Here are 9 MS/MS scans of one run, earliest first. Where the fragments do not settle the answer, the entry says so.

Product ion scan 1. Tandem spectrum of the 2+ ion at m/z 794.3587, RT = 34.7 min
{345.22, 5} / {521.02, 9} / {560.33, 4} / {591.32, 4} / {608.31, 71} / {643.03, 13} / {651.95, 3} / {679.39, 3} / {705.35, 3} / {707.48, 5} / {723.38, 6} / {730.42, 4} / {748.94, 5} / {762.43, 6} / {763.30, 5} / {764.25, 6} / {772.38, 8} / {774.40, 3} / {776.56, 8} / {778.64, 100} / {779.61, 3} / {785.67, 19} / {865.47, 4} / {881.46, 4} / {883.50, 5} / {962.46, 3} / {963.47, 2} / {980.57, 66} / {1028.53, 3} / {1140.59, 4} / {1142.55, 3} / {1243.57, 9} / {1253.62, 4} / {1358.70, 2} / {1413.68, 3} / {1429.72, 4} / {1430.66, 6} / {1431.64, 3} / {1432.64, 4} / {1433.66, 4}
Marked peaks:
mz,ion
608.31,y4
723.38,y5 +N(deam)
881.46,y7 +GT
1028.53,y8 +F
1142.55,y9 +N
1243.57,y10 +T
345.22,b1 +(tmt)-D
560.33,b3 +TN
707.48,b4 +F
865.47,b6 +GT
980.57,b7 +N(deam)
1140.59,b8 +C(cam)
1253.62,b9 +I
1413.68,b10 +C(cam)
591.32,y4-17
705.35,y5-18
962.46,b7-18
679.39,a4
785.67,prec-18^2+
Proposed sequence: (tmt)-DTNFGTN(deam)C(cam)IC(cam)R
Probability correct: 99%
Mass error: +0.5 ppm
Share of listed intensity explained: 52%
Protein: Protein BUD31 homolog (BUD31, P41223)
Species: Homo sapiens

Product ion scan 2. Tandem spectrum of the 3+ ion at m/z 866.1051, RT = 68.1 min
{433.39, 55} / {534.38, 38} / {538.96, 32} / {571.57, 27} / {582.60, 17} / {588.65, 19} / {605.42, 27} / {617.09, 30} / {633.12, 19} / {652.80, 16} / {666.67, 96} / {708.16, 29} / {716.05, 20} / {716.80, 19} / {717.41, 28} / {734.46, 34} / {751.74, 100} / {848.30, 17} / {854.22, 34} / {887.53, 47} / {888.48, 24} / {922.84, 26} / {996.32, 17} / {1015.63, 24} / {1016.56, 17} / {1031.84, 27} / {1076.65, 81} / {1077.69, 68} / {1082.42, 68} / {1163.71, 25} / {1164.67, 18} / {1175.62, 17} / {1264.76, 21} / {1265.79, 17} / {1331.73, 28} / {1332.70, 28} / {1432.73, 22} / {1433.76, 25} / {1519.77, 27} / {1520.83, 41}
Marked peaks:
mz,ion
433.39,y2 +GK(tmt)
534.38,y3 +T
605.42,y4 +A
734.46,y5 +E
1076.65,y9
538.96,y9^2+
1163.71,y10 +S
582.60,y10^2+
1264.76,y11 +T
633.12,y11^2+
887.53,b6
1015.63,b7 +Q
1175.62,b8 +C(cam)
617.09,b9^2+ +G
1331.73,b10 +V
666.67,b10^2+
1432.73,b11 +T
1519.77,b12 +S
996.32,b17^2+
1031.84,b18^2+ +A
1082.42,b19^2+ +T
708.16,b11-18^2+
751.74,b12-18^2+
888.48,b6 isotope
1016.56,b7 isotope
1077.69,y9 isotope
1164.67,y10 isotope
1265.79,y11 isotope
1332.70,b10 isotope
Proposed sequence: (tmt)-QDSDLVQC(cam)GVTSPSSAEATGK(tmt) isolated at M+1
Probability correct: 98%
Share of listed intensity explained: 79%
Protein: Chromobox protein homolog 8 (CBX8, Q9HC52)
Species: Homo sapiens

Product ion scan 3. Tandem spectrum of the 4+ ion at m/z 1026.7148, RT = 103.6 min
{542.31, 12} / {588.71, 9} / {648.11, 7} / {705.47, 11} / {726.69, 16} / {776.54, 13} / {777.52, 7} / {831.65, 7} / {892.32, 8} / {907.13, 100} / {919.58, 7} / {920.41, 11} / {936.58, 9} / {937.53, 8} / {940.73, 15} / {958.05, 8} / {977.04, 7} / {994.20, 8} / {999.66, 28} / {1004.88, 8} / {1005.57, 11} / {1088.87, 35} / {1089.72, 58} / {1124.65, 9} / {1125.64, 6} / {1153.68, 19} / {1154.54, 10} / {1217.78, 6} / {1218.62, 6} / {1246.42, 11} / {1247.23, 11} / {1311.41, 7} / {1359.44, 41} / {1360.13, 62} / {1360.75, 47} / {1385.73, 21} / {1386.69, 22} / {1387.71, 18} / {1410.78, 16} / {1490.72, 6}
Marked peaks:
mz,ion
1088.87,y17^2+
1217.78,y19^2+ +EE
1246.42,y20^2+ +G
1359.44,y22^2+ +PE
705.47,b4
776.54,b5 +A
936.58,b6 +C(cam)
1124.65,b8 +ST
1385.73,b10 +C(cam)T
1005.57,b7-18
542.31,y7^2+ or b3
1125.64,b8 isotope
1386.69,b10 isotope
Proposed sequence: (tmt)-QALYAC(cam)STC(cam)TPEGEEPAGIC(cam)LAC(cam)SYEC(cam)HGSHK(tmt) isolated at M+2
Probability correct: 90%
Share of listed intensity explained: 29%
Protein: Putative E3 ubiquitin-protein ligase UBR7 (UBR7, Q8N806)
Species: Homo sapiens

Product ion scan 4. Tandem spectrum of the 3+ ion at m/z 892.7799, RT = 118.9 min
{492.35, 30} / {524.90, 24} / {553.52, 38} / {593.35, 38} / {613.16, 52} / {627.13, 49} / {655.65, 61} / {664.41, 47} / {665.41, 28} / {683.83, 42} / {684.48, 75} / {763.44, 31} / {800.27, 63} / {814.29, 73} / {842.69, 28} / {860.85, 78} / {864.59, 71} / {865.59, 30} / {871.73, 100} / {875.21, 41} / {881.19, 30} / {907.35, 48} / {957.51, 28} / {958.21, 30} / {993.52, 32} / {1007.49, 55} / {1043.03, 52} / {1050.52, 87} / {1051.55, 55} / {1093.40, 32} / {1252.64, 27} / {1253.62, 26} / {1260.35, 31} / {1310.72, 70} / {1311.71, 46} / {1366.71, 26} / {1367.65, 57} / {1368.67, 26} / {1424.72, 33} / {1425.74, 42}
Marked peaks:
mz,ion
492.35,y4
593.35,y5 +T
664.41,y6 +A
763.44,y7 +V
864.59,y8 +T
993.52,y9 +E
1050.52,y10 +G
1310.72,y12 +PY
1367.65,y13 +G
684.48,y13^2+
1424.72,y14 +G
524.90,b8^2+
553.52,b9^2+ +G
1252.64,b10 +F
627.13,b10^2+
1366.71,b12 +GG
683.83,b12^2+
814.29,b14^2+ +PY
842.69,b15^2+ +G
907.35,b16^2+ +E
957.51,b17^2+ +T
1007.49,b18^2+ +V
1093.40,b20^2+ +AT
655.65,b11^2+ or y12^2+
865.59,y8 isotope
1051.55,y10 isotope
1253.62,b10 isotope
1311.71,y12 isotope
1368.67,y13 isotope
Proposed sequence: (tmt)-GR(me)GFAGVC(cam)GFGGPYGETVATGPYR
Probability correct: 80%

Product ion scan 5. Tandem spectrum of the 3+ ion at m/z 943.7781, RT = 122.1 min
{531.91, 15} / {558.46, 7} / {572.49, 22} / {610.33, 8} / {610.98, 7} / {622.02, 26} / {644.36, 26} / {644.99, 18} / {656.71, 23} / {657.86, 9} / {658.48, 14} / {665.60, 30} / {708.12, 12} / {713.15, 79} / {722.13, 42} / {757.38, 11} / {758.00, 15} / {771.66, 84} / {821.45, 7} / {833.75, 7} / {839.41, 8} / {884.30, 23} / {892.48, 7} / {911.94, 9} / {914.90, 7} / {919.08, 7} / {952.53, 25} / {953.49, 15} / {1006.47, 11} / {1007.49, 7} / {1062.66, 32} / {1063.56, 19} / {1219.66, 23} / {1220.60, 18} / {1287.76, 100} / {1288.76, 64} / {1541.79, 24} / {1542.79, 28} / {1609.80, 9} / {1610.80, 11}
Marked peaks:
mz,ion
892.48,y8
1219.66,y11 +PTE
610.33,y11^2+
833.75,y15^2+
839.41,b5
952.53,b6 +L
1609.80,b12
953.49,b6 isotope
1220.60,y11 isotope
1610.80,b12 isotope
Proposed sequence: (tmt)-EESTYLPLTSMQPTEAM(ox)GEEPSR isolated at M+1
Probability correct: 90%
Share of listed intensity explained: 14%
Protein: Intercellular adhesion molecule 3 (ICAM3, P32942)
Species: Homo sapiens

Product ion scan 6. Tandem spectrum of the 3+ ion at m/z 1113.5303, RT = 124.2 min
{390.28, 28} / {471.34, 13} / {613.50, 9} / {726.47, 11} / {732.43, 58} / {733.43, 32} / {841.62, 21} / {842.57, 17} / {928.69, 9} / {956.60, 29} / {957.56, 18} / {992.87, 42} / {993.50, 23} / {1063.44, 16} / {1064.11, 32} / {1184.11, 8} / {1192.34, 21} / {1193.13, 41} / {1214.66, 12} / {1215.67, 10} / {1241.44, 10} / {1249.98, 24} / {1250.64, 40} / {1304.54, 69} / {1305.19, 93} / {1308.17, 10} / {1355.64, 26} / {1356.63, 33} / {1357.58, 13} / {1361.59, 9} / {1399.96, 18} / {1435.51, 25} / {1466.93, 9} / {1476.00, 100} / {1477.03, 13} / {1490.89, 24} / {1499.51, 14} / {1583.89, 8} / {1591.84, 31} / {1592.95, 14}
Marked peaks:
mz,ion
390.28,y4
732.43,y8
1355.64,y15
1063.44,y23^2+
1192.34,y25^2+ +EE
1249.98,y26^2+ +D
471.34,b2 +(tmt)-LQ
613.50,b4 +AA
726.47,b5 +L
841.62,b6 +D
956.60,b7 +D
1214.66,b9 +EE
992.87,b17^2+
1304.54,b24^2+
733.43,y8 isotope
957.56,b7 isotope
1215.67,b9 isotope
Proposed sequence: (tmt)-LQAALDDEEAGGRPAMEPGN(-nh3)GSLDLGGDSAGR
Probability correct: 35%

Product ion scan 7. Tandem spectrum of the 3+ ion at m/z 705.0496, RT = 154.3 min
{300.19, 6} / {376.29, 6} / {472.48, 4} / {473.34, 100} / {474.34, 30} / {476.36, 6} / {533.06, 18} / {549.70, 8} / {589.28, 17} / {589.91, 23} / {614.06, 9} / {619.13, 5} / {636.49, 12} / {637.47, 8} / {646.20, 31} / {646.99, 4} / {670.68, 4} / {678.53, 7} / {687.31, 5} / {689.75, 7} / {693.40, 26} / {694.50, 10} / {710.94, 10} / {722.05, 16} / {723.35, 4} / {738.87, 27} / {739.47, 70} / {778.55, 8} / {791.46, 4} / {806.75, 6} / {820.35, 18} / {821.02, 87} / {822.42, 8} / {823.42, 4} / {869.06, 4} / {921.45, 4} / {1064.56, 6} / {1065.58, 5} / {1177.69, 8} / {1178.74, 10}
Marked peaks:
mz,ion
376.29,y1 +K(tmt)
473.34,y2 +P
636.49,y3 +Y
693.40,y4 +G
822.42,y5 +E
678.53,b4
791.46,b5 +L
1064.56,b8 +SDA
533.06,b8^2+
1177.69,b9 +I
589.28,b9^2+
646.20,b10^2+ +L
738.87,b12^2+ +EG
820.35,b13^2+ +Y
474.34,y2 isotope
694.50,y4 isotope
823.42,y5 isotope
Proposed sequence: (tmt)-M(ox)ATELSDAILEGYPK(tmt) isolated at M+1
Probability correct: 99%
Share of listed intensity explained: 52%
Protein: Homologous-pairing protein 2 homolog (PSMC3IP, Q9P2W1)
Species: Homo sapiens

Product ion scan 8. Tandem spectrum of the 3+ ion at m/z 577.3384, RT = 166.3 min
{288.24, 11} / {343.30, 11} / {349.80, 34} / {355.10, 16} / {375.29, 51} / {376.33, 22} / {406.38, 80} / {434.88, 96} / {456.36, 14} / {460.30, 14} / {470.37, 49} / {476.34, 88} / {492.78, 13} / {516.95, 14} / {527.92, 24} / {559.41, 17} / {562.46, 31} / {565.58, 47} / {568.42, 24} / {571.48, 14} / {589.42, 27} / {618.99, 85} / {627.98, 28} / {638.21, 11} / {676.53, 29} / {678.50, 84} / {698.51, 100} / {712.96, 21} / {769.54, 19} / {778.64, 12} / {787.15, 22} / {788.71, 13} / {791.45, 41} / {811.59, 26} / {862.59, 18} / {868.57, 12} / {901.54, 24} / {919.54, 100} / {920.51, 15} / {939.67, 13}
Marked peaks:
mz,ion
288.24,y2 +LR
375.29,y3 +S
476.34,y4 +T
589.42,y5 +L
676.53,y6 +S
791.45,y7 +D
862.59,y8 +A
919.54,y9 +G
460.30,y9^2+
516.95,y10^2+ +L
638.21,y12^2+ +NQ
343.30,b1 +(tmt)-I
456.36,b2 +L
698.51,b4 +NQ
811.59,b5 +L
868.57,b6 +G
939.67,b7 +A
470.37,b7^2+
527.92,b8^2+ +D
627.98,b10^2+ +SL
678.50,b11^2+ +T
778.64,b13^2+ +SL
901.54,y9-18
562.46,b9-18^2+
618.99,b10-18^2+
712.96,b12-18^2+
769.54,b13-18^2+
920.51,y9 isotope
Proposed sequence: (tmt)-ILNQLGADSLTSLR
Probability correct: 99%
Mass error: -0.2 ppm
Share of listed intensity explained: 71%
Protein: Transcription factor BTF3 (BTF3, P20290)
Species: Homo sapiens
Termini: one end was not made by the enzyme

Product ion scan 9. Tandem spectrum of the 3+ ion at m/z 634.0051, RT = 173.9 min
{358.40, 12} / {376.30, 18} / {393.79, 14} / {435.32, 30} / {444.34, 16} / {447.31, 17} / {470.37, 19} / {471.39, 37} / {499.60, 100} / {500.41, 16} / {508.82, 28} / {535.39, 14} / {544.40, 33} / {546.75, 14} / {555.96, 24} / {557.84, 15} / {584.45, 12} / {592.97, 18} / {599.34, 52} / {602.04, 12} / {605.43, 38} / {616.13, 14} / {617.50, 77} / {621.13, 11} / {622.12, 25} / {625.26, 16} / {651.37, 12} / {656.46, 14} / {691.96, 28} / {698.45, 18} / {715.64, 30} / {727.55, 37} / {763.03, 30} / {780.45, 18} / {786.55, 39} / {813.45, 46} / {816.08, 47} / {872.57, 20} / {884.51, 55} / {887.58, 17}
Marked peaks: none made
Proposed sequence: none found

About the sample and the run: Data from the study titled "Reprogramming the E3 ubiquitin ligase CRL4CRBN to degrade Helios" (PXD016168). Sample from Homo sapiens. Recorded for this sample: run type: fraction series; strain: Jurkat; material: cells; health: T-cell acute lymphoblastic leukemia cell line; time: 4 hours; tmt channels: vehicle (DMSO) x3, ALV1 1 µM, ALV2 1 µM; fraction: 22. Proteolytic enzyme: trypsin. For these measurements the instrument was Orbitrap Fusion Lumos and fragmentation was done by CID. Fragment masses are of low resolution, good to about 0.5 m/z.